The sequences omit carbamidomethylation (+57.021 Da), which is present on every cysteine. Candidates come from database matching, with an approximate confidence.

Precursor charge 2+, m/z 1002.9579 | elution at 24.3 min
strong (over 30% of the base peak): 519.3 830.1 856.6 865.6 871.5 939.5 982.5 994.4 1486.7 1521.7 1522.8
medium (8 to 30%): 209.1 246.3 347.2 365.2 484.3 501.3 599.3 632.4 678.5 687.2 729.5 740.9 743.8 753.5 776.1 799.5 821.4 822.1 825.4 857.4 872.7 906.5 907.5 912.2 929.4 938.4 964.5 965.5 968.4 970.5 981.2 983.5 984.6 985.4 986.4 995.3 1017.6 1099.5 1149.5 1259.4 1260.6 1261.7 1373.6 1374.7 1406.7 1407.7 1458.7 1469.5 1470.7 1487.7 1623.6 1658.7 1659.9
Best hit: FKAHDEQNECNIGDTVK
P(correct): 0.99
Modified residues: only the fixed ones
Elemental formula: C83H129N25O31S
Monoisotopic mass: 2003.9007 Da
Intensity explained: 57%
Precursor neutral mass: 2003.901 Da
Order not fixed by the main ion series: A3-H4, E6-Q7, G13-T15, V16-K17
Assignments: 246.3 -> y2, 347.2 -> y3 or b3, 484.3 -> b4, 501.3 -> y5-H2O, 519.3 -> y5, 599.3 -> b5, 632.4 -> y6, 830.1 -> y14++ or b14++, 856.6 -> y15-H2O++ or b7, 865.6 -> y15++, 906.5 -> y8, 929.4 -> y16++, 970.5 -> b8, 994.4 -> precursor-H2O++, 1099.5 -> b9, 1149.5 -> y10, 1259.4 -> b10, 1260.6 -> y11-NH3, 1373.6 -> b11, 1374.7 -> b11 isotope, 1406.7 -> y12, 1407.7 -> y12 isotope, 1458.7 -> a12, 1486.7 -> b12, 1487.7 -> b12 isotope, 1521.7 -> y13, 1522.8 -> y13 isotope, 1658.7 -> y14 or b14

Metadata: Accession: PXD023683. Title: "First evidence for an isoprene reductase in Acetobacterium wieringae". An anaerobic enrichment culture dominated by Acetobacterium wieringae (with a minor Comamonas sp.) was grown on H2/bicarbonate with or without isoprene to find proteins involved in isoprene reduction to methylbutene. Label-free comparative metaproteomics of replicate cultures from both conditions was combined with metagenome-assembled genomes. Recorded for this sample: organism: enrichment culture (Acetobacterium wieringae and Comamonas sp.); material: cells; medium: H2/bicarbonate minimal medium; treatment: isoprene; time: 10 days. Proteins were subjected to digestion with trypsin. Instrument and fragmentation method: Orbitrap Fusion Lumos, HCD. Low-resolution MS/MS; allow 0.5 m/z on fragment masses.